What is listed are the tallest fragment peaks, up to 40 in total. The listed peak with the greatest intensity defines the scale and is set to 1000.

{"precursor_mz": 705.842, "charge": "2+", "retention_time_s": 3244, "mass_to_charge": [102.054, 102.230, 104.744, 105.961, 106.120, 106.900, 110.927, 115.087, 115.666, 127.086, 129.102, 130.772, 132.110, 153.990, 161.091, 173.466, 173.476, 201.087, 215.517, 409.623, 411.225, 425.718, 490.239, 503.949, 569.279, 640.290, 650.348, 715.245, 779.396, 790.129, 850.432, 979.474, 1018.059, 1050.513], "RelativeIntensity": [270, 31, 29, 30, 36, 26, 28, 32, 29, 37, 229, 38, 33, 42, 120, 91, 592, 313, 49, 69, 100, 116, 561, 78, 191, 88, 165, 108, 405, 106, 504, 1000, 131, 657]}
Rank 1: LPAEPAAEAEAEAAA
P(correct): 99%
Close rivals: n/a
Theoretical neutral mass: 1409.6674 Da; Share of listed intensity explained: 56%; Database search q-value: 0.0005; Protein match: E3 ubiquitin-protein ligase RNF19B (RNF19B, Q6ZMZ0); Residues: 80-94; Organism: Homo sapiens; Precursor neutral mass: 1409.669 Da
Peak labels: immonium E 102.054, y2 161.091, internal-AE 201.087, b4 411.225, b7 650.348, b8 779.396, b9 850.432, b10 979.474, b11 1050.513

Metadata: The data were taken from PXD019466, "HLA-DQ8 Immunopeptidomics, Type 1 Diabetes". The sample comes from Homo sapiens. Conditions of this sample: material: B lymphoblastoid cells (EBV-transformed), HLA-DQ8 immunopurified peptides; extract: anti-HLA-DQ immunoaffinity, acid elution. The workflow contained no protease digestion step. The spectra were recorded on Orbitrap Fusion.